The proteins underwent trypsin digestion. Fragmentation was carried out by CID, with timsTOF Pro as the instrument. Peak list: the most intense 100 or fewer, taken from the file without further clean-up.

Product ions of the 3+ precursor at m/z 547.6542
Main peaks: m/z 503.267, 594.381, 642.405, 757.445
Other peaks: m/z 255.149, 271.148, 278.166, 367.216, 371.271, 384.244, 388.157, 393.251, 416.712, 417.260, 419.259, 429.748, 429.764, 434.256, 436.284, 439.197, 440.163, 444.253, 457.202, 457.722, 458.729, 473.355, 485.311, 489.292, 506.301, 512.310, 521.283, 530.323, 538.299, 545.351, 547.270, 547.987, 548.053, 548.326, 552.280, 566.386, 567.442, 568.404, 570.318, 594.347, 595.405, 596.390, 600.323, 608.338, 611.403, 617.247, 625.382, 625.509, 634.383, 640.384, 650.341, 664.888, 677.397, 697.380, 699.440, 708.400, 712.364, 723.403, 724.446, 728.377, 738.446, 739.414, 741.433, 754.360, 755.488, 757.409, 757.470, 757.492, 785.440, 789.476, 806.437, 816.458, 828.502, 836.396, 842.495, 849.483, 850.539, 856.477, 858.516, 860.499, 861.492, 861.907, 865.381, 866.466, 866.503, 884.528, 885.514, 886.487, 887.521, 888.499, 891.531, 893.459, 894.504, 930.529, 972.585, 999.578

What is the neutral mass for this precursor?
1639.941 Da, from (m/z − 1.00728) × 3.

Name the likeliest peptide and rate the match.
NRLPLYEIPKEIR
Match confidence: very high

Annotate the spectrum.
271.148 -> b2, 367.216 -> b3-NH3, 384.244 -> b3, 434.256 -> y7-NH3(2+), 545.351 -> y4, 566.386 -> a5, 594.381 -> b5, 625.382 -> y5-NH3, 642.405 -> y5, 677.397 -> y11-NH3(2+), 738.446 -> y6-NH3, 755.488 -> y6, 757.445 -> b6, 866.503 -> y7-H2O, 884.528 -> y7, 886.487 -> b7, 999.578 -> b8